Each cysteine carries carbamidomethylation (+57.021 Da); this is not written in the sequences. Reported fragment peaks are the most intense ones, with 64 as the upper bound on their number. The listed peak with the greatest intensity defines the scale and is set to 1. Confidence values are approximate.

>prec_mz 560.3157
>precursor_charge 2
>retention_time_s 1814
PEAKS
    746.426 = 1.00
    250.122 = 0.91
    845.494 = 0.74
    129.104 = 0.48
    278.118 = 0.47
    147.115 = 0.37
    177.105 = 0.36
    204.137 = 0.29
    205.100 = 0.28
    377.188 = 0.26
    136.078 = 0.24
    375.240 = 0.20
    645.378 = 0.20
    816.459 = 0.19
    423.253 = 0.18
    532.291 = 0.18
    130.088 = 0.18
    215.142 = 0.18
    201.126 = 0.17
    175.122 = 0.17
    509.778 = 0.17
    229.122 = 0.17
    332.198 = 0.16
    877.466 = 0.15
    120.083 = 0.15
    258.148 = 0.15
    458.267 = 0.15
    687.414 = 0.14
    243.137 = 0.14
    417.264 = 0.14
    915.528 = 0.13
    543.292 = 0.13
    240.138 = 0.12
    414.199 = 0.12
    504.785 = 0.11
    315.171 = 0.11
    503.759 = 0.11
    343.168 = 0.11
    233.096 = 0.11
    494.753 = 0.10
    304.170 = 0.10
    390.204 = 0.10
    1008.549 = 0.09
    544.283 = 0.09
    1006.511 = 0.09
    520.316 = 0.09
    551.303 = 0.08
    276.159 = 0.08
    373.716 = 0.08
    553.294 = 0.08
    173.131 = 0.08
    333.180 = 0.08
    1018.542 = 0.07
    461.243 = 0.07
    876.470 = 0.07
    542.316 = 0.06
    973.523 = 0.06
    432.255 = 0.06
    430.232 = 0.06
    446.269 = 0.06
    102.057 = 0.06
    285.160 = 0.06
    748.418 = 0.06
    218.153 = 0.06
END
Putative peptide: GFVEKPSVEK (confidence 0.99)
Modifications: none
Formula: C51H82N12O16
Intensity explained: 26%
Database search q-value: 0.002
Species: Brochothrix thermosphacta
Marked peaks: 147.115 is y1; 276.159 is y2; 687.414 is y6; 816.459 is y7; 915.528 is y8; 458.267 is y8++; 205.100 is b2; 304.170 is b3; 129.104 is y1-H2O; 130.088 is y1-NH3; 258.148 is y2-H2O; 544.283 is b5-NH3; 177.105 is a2; 551.303 is p-H2O++; 102.057 is Imm-E; 120.083 is Imm-F

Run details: Sample conditions: material: bacterial cells; medium: meat simulation medium; time: exponential growth phase. Digestion protease: trypsin. Instrument: Q Exactive HF-X, HCD.